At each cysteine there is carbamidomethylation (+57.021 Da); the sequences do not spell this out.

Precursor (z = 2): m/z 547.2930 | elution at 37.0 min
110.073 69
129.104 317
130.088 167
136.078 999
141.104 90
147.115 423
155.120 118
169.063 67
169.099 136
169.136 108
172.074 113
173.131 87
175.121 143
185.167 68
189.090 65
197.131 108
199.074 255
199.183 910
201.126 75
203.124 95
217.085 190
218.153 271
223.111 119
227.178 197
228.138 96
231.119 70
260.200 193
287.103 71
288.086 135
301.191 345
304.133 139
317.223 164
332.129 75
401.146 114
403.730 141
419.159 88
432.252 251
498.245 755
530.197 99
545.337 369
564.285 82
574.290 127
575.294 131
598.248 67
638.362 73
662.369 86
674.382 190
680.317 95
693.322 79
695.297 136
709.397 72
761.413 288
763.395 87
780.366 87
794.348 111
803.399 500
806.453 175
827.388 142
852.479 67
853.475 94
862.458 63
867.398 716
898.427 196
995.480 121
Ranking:
1. LISSELM(+15.99)ER: strong, 90%
Chemical formula: C45H80N12O17S; Explained intensity: 22%; Backbone bonds with an ion: 4 of 8; Neutral mass: 1092.571 Da
Peaks accounted for:
mz,ion
175.121,y1
199.183,a2
227.178,b2
564.285,y4
780.366,y6
803.399,y7-CH4SO
867.398,y7
Likely interfering peptide: GNDPASQYLK [z=2] - y1 147.115, b2 172.074, y2 260.200, b3 287.103, y5 638.362, y6 709.397, y7 806.453

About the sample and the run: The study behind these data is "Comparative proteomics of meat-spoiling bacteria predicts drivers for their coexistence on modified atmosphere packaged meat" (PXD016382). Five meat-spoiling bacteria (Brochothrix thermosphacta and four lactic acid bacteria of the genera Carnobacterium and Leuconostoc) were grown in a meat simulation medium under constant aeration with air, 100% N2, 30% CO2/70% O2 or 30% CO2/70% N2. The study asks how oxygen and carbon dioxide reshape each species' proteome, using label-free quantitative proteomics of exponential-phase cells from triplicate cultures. The sample: material: bacterial cells; medium: meat simulation medium; time: exponential growth phase. The digestion used trypsin. Fragmentation was carried out by HCD, with Q Exactive HF-X as the instrument.